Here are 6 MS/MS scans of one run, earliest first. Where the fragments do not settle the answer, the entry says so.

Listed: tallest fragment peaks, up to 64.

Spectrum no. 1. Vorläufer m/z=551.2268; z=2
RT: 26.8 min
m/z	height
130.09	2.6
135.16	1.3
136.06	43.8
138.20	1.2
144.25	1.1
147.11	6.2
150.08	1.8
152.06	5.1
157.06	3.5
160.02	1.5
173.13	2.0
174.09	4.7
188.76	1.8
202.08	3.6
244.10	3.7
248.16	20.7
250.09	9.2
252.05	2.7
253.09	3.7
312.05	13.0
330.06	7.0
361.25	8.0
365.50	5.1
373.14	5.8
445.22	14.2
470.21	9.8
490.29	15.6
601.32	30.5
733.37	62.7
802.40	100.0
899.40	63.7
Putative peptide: NSS(+79.97)NEELTK
Confidence in the match: confident, 98%
Formula: C40H69N12O22P | Backbone bonds with an ion: 6 of 8 | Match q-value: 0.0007 | Protein match: F-BAR domain only protein 2 (Fcho2, Q3UQN2)
Fragment ions: 147.11 [y1+], 248.16 [y2+], 361.25 [y3+], 490.29 [y4+], 733.37 [y6+], 202.08 [b2+], 130.09 [y1-NH3+], 601.32 [y5-H2O+], 802.40 [y7-H3PO4+], 445.22 [y8-H3PO4++], 174.09 [a2+], 373.14 [internal NEE]

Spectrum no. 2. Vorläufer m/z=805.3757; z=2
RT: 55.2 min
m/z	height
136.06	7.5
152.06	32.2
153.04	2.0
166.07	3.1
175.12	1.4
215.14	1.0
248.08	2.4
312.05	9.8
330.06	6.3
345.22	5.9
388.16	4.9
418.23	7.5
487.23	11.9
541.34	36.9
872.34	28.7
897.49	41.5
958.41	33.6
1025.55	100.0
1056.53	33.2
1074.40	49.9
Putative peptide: GGGS(+79.97)FVQNNQPVGLR
Confidence in the match: fairly confident, 90%
Formula: C65H105N22O24P | Backbone bonds with an ion: 5 of 14 | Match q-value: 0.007 | Protein match: Kinesin-1 heavy chain (Kif5b, Q61768)
Fragment ions: 175.12 [y1+], 345.22 [y3+], 541.34 [y5+], 897.49 [y8+], 1025.55 [y9+], 388.16 [b5-H3PO4+], 487.23 [b6-H3PO4+]

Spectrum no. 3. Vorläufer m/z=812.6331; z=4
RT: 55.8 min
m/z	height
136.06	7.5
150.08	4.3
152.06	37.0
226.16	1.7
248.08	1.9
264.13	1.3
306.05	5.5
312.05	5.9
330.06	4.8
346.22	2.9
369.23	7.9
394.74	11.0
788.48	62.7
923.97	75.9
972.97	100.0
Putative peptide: IADGNEITTGTMVSSIDSEKQDS(+79.97)PPPKPPR
Confidence in the match: doubtful, 30%
Next best: IADGNEITTGTMVSSIDS(+79.97)EKQDSPPPKPPR [doubtful, 15%]; IADGNEITTGTMVSS(+79.97)IDSEKQDSPPPKPPR [doubtful, 10%]
The fragments leave the site open.
Fragment ions (first sequence): 369.23 [y3+], 346.22 [y6++], 788.48 [y7+], 394.74 [y7++], 972.97 [y17++], 923.97 [y17-H3PO4++], 226.16 [internal PK]

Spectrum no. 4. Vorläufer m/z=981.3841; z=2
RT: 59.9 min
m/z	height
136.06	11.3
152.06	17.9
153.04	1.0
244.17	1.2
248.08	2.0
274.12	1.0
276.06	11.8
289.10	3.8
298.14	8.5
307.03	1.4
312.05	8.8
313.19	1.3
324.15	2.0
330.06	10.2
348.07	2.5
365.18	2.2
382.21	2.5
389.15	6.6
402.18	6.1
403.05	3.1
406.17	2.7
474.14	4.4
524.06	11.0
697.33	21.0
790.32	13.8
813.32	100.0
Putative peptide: DC(+57.02)LC(+57.02)QLC(+57.02)AQPMSSS(+79.97)PK
Confidence in the match: leaning, 75%
Next best: DC(+57.02)LC(+57.02)QLC(+57.02)AQPMSS(+79.97)SPK [doubtful, 10%]; DC(+57.02)LC(+57.02)QLC(+57.02)AQPMS(+79.97)SSPK [doubtful, 5%]
The fragments leave the site open.
Fragment ions (first sequence): 244.17 [y2+], 813.32 [y7+], 276.06 [b2+], 389.15 [b3+], 790.32 [b6+], 313.19 [y3-H3PO4+], 274.12 [internal C(+57.02)L], 289.10 [internal C(+57.02)Q], 402.18 [internal LC(+57.02)Q]

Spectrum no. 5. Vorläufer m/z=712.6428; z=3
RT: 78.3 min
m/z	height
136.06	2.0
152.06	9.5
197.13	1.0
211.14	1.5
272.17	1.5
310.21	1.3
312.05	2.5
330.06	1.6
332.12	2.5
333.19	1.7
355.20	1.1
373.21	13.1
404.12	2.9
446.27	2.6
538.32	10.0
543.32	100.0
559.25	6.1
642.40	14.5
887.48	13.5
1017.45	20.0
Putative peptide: S(+79.97)FDNLTTTC(+57.02)ENMVPLASR
Confidence in the match: leaning, 80%
Fragment ions: 333.19 [y3+], 446.27 [y4+], 543.32 [y5+], 272.17 [y5++], 642.40 [y6+], 887.48 [y8+], 332.12 [b3-H3PO4+], 559.25 [b5-H3PO4+], 197.13 [internal VP], 211.14 [internal PL], 310.21 [internal VPL], 404.12 [internal C(+57.02)EN]

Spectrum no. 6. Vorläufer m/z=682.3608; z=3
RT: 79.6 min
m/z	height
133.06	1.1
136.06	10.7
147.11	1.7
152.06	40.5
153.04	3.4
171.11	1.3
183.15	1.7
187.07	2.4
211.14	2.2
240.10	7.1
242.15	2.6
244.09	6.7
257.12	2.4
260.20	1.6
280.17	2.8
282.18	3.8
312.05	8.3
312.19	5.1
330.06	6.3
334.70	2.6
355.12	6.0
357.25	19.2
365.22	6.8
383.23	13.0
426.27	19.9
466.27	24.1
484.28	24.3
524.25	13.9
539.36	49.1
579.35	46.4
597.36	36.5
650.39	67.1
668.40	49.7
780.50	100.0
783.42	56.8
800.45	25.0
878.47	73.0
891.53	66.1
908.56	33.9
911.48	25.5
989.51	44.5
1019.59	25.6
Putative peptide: TPLATIADQQQLQLS(+79.97)PLK
Confidence in the match: confident, 98%
Formula: C87H150N23O31P | Backbone bonds with an ion: 12 of 17 | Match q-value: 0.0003 | Protein match: Ribonucleoside-diphosphate reductase subunit M2 (Rrm2, P11157)
Fragment ions: 147.11 [y1+], 260.20 [y2+], 357.25 [y3+], 524.25 [y4+], 878.47 [y7+], 312.19 [b3+], 383.23 [b4+], 484.28 [b5+], 597.36 [b6+], 668.40 [b7+], 783.42 [b8+], 911.48 [b9+], 426.27 [y4-H3PO4+], 539.36 [y5-H3PO4+], 780.50 [y7-H3PO4+], 908.56 [y8-H3PO4+], 989.51 [y8-NH3+], 365.22 [b4-H2O+], 466.27 [b5-H2O+], 579.35 [b6-H2O+], 650.39 [b7-H2O+], 171.11 [a2+], 183.15 [internal PL-CO], 187.07 [internal AD], 211.14 [internal PL], 242.15 [internal QL], 244.09 [internal DQ], 257.12 [internal QQ], 282.18 [internal PLA]

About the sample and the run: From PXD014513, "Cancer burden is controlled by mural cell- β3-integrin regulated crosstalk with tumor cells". The sample material stems from Mus musculus. Lysis in 8 M urea, dilution to 2 M with HEPES, trypsin digestion, Oasis-HLB desalting, TiO2 phosphopeptide enrichment; LC-MS/MS on Q Exactive Plus. Recorded for this sample: extract: TiO2 phosphopeptide enrichment. Protease: trypsin. MS used: Q Exactive Plus.